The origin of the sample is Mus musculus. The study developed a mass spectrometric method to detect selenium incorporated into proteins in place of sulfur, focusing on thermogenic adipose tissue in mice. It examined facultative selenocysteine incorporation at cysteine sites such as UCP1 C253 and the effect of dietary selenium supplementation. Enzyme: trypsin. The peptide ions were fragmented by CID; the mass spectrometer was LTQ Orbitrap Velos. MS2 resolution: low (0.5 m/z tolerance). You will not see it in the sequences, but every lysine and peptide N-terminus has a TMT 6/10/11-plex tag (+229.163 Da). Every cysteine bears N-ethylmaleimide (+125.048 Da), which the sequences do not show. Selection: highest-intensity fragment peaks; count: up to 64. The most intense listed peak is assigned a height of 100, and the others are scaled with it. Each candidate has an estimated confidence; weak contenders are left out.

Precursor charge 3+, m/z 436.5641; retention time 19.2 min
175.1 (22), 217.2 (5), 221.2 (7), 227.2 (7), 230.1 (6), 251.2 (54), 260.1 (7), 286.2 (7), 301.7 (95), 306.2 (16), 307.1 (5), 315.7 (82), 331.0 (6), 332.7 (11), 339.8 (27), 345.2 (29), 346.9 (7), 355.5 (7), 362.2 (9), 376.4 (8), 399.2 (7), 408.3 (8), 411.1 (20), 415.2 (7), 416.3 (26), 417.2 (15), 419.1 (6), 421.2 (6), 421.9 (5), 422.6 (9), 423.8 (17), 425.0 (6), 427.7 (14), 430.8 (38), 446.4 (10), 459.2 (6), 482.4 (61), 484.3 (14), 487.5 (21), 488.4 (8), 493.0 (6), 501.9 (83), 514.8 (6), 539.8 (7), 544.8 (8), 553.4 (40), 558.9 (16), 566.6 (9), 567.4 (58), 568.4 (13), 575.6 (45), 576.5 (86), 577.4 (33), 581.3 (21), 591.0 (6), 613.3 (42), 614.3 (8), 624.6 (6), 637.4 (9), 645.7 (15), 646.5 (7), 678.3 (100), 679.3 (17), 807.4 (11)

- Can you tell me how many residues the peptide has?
  Residues: 8.

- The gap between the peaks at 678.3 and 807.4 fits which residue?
  Subtraction gives 129.1, which matches the residue mass of glutamate (E) (129.0).

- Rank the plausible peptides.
  DREPFQMR - confident, 99%

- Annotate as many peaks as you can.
  175.1 [y1]; 251.2 [b2++]; 306.2 [y2]; 315.7 [b3++]; 339.8 [y5++]; 345.2 [b1]; 416.3 [y3-H2O]; 430.8 [parent-H2O+++]; 482.4 [y7++]; 484.3 [b2-NH3]; 501.9 [b6++]; 567.4 [b7++]; 581.3 [y4]; 613.3 [b3-NH3]; 614.3 [b3-NH3 isotope]; 678.3 [y5]; 679.3 [y5 isotope]; 807.4 [y6]

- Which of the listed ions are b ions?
  b1, b2, b3, b6 and b7.